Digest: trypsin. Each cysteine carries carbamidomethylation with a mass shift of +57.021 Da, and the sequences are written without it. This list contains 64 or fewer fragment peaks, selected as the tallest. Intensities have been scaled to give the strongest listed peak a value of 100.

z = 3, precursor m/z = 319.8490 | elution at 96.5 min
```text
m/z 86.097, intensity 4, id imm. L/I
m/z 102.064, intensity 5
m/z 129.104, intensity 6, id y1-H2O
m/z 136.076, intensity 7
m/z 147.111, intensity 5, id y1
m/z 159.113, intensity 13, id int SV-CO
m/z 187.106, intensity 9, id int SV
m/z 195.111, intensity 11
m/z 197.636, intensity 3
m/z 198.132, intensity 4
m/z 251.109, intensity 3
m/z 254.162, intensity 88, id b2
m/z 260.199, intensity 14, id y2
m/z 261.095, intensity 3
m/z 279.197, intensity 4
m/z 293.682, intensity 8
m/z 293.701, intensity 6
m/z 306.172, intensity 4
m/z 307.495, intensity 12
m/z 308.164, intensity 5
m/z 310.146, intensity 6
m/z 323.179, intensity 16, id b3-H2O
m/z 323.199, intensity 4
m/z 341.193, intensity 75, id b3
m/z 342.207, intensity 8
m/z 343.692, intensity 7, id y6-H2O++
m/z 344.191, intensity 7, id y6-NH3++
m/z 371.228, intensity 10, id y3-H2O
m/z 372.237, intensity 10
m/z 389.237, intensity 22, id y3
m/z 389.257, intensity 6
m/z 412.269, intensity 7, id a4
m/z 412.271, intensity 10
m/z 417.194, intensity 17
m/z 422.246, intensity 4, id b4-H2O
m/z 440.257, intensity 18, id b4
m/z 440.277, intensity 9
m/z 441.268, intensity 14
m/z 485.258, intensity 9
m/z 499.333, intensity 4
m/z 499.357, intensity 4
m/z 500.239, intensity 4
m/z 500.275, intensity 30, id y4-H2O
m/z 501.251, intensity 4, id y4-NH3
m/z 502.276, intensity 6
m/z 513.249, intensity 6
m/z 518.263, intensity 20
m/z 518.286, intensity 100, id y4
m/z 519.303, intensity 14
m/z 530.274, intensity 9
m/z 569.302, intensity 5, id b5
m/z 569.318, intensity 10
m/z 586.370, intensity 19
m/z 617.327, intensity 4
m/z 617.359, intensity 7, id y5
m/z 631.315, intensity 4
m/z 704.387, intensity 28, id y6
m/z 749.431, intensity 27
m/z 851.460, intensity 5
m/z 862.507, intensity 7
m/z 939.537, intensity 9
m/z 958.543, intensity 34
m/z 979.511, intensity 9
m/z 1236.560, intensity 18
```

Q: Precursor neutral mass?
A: The calculation (m/z − 1.00728) × 3 returns 956.525 Da.

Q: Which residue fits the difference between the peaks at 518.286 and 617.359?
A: gap=99.073; residue=valine (V); residue mass=99.068

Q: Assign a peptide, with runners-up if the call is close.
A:
1. RPSVEEIK | secure, 99%

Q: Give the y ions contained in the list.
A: y1, y2, y3, y4, y5 and y6.

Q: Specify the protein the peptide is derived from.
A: NADH-quinone oxidoreductase subunit G (F7209_05235, A0ABD6HSG3, Helicobacter pylori), residues 354 to 361 (shared; other genes: 17).

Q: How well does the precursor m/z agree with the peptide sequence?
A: The calculated m/z comes out at 319.8503, for an error of -4.1 ppm.

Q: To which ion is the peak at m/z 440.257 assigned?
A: Peak m/z 440.257 -> b4: the first 4 residues (RPSV), charge 1+.